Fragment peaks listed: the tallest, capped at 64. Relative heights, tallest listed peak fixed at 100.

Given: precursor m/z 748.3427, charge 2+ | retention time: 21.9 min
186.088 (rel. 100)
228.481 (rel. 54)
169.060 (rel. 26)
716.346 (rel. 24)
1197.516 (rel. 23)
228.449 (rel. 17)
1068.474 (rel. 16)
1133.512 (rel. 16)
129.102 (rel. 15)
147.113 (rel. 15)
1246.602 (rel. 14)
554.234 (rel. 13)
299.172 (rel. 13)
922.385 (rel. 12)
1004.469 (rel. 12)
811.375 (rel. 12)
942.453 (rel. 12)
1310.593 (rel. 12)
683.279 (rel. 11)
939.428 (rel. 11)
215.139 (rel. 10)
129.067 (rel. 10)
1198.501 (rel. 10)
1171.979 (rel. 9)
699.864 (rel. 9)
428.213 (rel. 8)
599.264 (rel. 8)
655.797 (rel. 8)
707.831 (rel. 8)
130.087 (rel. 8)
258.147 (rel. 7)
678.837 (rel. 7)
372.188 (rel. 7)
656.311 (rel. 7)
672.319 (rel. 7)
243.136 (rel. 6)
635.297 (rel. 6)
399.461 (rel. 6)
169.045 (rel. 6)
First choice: GQIEEQKEMM(ox)EK (possible) or GQIEEQKEM(ox)MEK (possible)
Precursor neutral mass: 1494.671 Da
Peaks accounted for (top candidate):
147.113 → y1
554.234 → y4
683.279 → y5
811.375 → y6
939.428 → y7
1068.474 → y8
1197.516 → y9
599.264 → y9^2
1310.593 → y10
655.797 → y10^2
186.088 → b2
299.172 → b3
428.213 → b4
942.453 → b8
129.102 → y1-H2O
130.087 → y1-NH3
258.147 → y2-H2O
1004.469 → y8-CH4SO
1133.512 → y9-CH4SO
1246.602 → y10-CH4SO
169.060 → b2-NH3
716.346 → precursor-CH4SO^2
215.139 → internal-IE-CO
243.136 → internal-IE

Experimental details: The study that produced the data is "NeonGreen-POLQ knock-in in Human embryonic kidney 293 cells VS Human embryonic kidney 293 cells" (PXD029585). The material is from Homo sapiens. Sample details: strain: HEK-293T; material: nuclear extract; extract: mNeonGreen-Trap immunoprecipitation. Proteins were cut into peptides with trypsin. Acquired on Orbitrap Exploris 480 with HCD.